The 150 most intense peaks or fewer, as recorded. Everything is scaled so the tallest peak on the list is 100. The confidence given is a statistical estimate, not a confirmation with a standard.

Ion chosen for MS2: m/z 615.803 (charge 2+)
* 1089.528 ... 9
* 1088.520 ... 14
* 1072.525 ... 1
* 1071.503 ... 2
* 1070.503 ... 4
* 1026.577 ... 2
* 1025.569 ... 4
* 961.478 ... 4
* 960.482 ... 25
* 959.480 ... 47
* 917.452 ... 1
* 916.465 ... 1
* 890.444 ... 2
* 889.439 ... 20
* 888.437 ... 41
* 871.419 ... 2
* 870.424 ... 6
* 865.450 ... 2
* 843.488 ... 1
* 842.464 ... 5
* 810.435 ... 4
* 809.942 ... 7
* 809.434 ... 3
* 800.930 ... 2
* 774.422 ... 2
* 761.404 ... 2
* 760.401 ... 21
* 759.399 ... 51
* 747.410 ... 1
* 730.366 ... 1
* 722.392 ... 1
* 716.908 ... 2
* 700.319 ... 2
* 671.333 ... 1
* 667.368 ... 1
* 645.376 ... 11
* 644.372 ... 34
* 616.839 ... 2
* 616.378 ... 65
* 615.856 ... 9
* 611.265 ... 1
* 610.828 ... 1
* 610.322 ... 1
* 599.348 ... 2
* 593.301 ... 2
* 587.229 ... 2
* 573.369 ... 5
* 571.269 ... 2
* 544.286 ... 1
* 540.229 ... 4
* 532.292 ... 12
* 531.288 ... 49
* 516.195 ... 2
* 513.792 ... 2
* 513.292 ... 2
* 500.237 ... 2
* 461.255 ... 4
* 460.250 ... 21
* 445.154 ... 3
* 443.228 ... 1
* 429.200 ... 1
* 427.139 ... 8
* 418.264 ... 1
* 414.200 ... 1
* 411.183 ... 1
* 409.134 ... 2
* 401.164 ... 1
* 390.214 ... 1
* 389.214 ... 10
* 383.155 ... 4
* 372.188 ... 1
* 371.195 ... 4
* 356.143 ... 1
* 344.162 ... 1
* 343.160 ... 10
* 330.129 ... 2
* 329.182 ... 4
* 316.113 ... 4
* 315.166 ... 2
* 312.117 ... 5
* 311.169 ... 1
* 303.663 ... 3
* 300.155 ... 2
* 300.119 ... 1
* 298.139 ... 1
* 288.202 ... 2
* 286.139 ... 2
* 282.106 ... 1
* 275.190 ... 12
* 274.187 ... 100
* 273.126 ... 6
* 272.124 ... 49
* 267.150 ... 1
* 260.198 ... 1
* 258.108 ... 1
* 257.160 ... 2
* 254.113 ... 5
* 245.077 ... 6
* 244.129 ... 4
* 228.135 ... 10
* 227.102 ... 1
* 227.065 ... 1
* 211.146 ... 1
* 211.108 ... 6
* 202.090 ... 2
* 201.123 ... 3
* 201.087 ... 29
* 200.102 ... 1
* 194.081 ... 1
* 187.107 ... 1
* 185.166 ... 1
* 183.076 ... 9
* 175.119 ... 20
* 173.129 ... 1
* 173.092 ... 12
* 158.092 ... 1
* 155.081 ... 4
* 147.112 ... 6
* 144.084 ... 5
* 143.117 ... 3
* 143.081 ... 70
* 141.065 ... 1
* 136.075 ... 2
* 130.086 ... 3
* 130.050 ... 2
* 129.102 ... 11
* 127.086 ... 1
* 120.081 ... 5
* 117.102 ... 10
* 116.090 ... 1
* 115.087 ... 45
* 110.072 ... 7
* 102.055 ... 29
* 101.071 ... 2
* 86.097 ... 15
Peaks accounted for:
imm(L/I): 86.097
imm(E): 102.055
a2: 115.087
a2 M+1: 116.090
b2: 143.081
b2 M+1: 144.084
y1-NH3: 158.092
int(AE-CO): 173.092
y1: 175.119
int(AE-H2O): 183.076
int(AE): 201.087
int(AE) M+1: 202.090
int(ED-H2O): 227.065
a3: 244.129
int(ED): 245.077
b3-H2O: 254.113
y2-NH3: 257.160
int(AAD): 258.108
b3: 272.124
b3 M+1: 273.126
y2: 274.187
y2 M+1: 275.190
int(ADV): 286.139
int(DLA): 300.155
int(EAE-H2O): 312.117
a4: 315.166
int(AED): 316.113
int(EAE): 330.129
b4: 343.160
b4 M+1: 344.162
y7-H2O^2: 371.195
y3-NH3: 372.188
y3: 389.214
y3 M+1: 390.214
int(AEAE): 401.164
int(AEDL): 429.200
y4-NH3: 443.228
int(EAED): 445.154
y4: 460.250
y4 M+1: 461.255
y5: 531.288
y5 M+1: 532.292
b6: 587.229
y6: 644.372
y6 M+1: 645.376
b7: 700.319
y7: 759.399
y7 M+1: 760.401
y7 M+2: 761.404
y8-H2O: 870.424
y8-H2O M+1: 871.419
y8: 888.437
y8 M+1: 889.439
y8 M+2: 890.444
y9: 959.480
y9 M+1: 960.482
y9 M+2: 961.478
y10-H2O: 1070.503
y10-H2O M+1: 1071.503
y10: 1088.520
y10 M+1: 1089.528
Best candidate: AAEAEDLAADVR, almost certain
Monoisotopic mass: 1229.5888 Da | Explained intensity: 77% | Backbone bonds with an ion: 10 of 11 | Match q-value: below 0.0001 | Order not shown by the fragments: none

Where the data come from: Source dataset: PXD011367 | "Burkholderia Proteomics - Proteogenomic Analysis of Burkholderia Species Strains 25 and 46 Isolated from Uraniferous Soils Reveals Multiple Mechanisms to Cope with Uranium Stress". In terms of species, the sample is from Burkholderia sp. H5.7(2011). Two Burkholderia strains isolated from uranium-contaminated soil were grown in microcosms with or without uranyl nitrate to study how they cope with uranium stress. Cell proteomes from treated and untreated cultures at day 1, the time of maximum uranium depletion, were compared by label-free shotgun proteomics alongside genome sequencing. Proteins were subjected to digestion with trypsin. Instrument = Q Exactive.